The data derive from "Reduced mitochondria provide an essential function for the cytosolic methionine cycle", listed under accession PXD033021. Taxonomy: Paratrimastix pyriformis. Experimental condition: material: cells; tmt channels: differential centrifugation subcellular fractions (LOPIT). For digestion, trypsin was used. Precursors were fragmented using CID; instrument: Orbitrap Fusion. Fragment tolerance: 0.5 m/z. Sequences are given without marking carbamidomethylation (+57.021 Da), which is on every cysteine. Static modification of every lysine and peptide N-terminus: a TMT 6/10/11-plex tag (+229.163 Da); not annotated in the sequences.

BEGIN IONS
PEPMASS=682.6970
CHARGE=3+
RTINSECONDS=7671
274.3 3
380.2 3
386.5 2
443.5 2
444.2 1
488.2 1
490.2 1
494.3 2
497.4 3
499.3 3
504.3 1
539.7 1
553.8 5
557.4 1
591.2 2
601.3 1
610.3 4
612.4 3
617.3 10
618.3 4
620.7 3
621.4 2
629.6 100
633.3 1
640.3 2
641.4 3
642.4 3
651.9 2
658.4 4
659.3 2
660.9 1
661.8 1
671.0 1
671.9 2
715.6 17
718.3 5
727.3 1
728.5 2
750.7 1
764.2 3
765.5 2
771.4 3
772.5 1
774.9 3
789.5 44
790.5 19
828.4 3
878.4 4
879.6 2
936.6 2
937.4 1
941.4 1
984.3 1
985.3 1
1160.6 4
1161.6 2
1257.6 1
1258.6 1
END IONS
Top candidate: TIITMPPGQNFPMDVR
Match confidence: firm
Elemental formula: C88[13C]4H149N22[15N]O25S2
Calculated monoisotopic mass: 2045.0641 Da
Precursor mass error: +2.5 ppm
Matched intensity: 70%
Backbone bonds with an ion: 6 of 15
Protein: Translocon-associated protein subunit beta (PAPYR_460, A0ABQ8UXJ0)
Residues: 40-55
Species: Paratrimastix pyriformis
Observed mass: 2045.069 Da
Order taken from the database: T1-T4, P7-Q9, N10-F11, P12-D14, V15-R16
Interpreted peaks: 274.3 -> y2+ | 617.3 -> y5+ | 878.4 -> y7+ | 1160.6 -> y10+ | 629.6 -> y11++ | 658.4 -> b4+ | 789.5 -> b5+ | 715.6 -> b11++ | 771.4 -> b5-H2O+ | 618.3 -> y5+ 13C | 659.3 -> b4+ 13C | 772.5 -> b5-H2O+ 13C | 790.5 -> b5+ 13C | 1161.6 -> y10+ 13C